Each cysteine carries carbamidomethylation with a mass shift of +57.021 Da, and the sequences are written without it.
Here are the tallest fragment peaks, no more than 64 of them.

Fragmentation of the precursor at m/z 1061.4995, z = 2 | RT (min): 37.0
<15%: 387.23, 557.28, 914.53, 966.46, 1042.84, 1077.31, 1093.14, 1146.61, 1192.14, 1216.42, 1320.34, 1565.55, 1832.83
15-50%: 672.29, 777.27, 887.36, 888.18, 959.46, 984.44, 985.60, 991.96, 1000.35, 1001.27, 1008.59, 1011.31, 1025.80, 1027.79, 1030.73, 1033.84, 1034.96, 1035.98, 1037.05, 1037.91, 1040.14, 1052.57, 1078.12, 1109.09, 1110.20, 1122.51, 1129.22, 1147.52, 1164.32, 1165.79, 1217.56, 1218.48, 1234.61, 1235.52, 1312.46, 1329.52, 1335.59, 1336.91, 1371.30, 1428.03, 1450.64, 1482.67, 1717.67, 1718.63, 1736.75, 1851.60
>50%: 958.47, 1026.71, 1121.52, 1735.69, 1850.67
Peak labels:
- 387.23: y3
- 557.28: y5
- 672.29: y6
- 887.36: y8
- 958.47: y9
- 959.46: y9 iso1
- 984.44: b8-NH3
- 1001.27: b8
- 1052.57: prec-H2O²⁺
- 1121.52: y10
- 1122.51: y10 iso1
- 1147.52: b9-NH3
- 1164.32: b9
- 1217.56: b10-H2O or y11-NH3
- 1218.48: b10-NH3
- 1234.61: y11
- 1235.52: b10
- 1335.59: y12
- 1450.64: b12
- 1482.67: y13
- 1565.55: b13
- 1717.67: b15-H2O
- 1735.69: b15
- 1736.75: b15 iso1
- 1832.83: b16-H2O
- 1850.67: b16
- 1851.60: b16 iso1
Interpretation: NTYNFFTLYANTDGIDPR
Conf.: 99%
Chemical formula: C96H136N24O31
Precursor mass error: +1.9 ppm
Intensity explained: 47%
Cleavages seen: 10 of 17
Protein: Isoleucine--tRNA ligase (ileS, A0AAC9W1N0)
Location: 653-670
Taxon: Eubacterium limosum
Order not fixed by the main ion series: N1-F5, N11-T12, G14-I15, P17-R18

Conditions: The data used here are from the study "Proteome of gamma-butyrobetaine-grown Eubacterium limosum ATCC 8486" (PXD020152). Taxonomy: Eubacterium limosum. Conditions of this sample: strain: ATCC 8486; genome: CP019962.1; material: cells; treatment: gamma-butyrobetaine as growth substrate; dose: 50 mM; medium: defined anaerobic low salt medium. Peptides were generated by digestion with trypsin. Tandem mass spectra were obtained on Orbitrap Fusion. Low-resolution MS/MS; allow 0.5 m/z on fragment masses.